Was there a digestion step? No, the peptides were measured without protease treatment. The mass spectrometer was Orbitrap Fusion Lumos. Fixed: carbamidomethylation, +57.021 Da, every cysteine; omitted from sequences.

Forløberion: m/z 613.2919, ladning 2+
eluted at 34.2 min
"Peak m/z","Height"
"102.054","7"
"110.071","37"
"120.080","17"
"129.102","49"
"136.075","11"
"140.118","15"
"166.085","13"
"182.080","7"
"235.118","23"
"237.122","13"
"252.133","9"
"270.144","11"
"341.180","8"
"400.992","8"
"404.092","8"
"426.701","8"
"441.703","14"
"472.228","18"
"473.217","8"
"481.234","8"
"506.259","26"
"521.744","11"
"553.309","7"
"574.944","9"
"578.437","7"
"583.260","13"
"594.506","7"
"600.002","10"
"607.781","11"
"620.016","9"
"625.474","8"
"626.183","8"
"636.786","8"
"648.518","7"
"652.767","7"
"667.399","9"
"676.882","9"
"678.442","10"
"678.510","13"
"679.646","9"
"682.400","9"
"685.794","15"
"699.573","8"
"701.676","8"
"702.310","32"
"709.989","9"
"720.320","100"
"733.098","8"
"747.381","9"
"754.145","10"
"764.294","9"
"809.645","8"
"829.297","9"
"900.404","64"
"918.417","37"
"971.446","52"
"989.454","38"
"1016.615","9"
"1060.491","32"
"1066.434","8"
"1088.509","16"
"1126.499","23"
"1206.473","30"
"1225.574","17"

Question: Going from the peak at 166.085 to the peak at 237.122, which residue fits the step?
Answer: The difference is 71.037, which corresponds to alanine (A), residue mass 71.037.

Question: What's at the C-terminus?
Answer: Phenylalanine, i.e. F.

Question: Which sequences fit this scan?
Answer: HPYGHQPTAAF
Assignment confidence: 98%

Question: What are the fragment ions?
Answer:
- immonium H, 110.071
- immonium F, 120.080
- immonium Y, 136.075
- y1+, 166.085
- b2+, 235.118
- y2+, 237.122
- internal-PTA-H2O, 252.133
- internal-PTA, 270.144
- internal-PTAA, 341.180
- y5+, 506.259
- b10-H2O++, 521.744
- internal-PYGHQ, 583.260
- b6-H2O+, 702.310
- b6+, 720.320
- b8-H2O+, 900.404
- b8+, 918.417
- b9-H2O+, 971.446
- b9+, 989.454
- b10+, 1060.491
- y10+, 1088.509
- precursor+, 1225.574